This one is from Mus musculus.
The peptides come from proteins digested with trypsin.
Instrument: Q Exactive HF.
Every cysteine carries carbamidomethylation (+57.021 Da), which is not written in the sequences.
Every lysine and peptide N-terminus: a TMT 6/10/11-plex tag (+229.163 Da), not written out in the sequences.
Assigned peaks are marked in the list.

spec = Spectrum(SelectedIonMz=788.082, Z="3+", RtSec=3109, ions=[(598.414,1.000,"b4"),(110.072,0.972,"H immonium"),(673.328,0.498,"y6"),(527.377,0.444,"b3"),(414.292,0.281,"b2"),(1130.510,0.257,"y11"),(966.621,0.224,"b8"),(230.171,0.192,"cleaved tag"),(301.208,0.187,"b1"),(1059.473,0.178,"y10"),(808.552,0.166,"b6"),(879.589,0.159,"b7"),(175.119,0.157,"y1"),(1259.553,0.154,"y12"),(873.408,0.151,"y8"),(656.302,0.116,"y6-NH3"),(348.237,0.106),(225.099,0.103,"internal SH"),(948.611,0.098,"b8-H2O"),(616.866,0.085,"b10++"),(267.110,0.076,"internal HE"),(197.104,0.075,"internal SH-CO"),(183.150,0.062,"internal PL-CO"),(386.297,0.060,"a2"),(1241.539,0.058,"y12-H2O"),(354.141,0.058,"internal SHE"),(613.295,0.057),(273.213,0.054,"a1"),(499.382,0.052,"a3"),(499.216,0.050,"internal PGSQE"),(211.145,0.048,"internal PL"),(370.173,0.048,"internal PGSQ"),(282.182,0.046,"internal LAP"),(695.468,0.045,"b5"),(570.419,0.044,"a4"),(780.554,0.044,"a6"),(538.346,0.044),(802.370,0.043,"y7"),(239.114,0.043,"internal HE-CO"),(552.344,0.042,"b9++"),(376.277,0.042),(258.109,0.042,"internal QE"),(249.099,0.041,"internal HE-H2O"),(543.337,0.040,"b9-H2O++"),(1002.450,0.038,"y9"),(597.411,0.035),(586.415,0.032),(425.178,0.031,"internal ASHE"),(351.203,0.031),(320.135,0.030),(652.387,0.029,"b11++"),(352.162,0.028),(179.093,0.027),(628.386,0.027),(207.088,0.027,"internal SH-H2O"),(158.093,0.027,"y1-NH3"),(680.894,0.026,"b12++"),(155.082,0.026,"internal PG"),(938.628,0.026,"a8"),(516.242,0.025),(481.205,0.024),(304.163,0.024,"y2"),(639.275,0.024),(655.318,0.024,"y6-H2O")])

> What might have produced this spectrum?
1. ALLAPLASHEAGEAEPGSQER [0.99]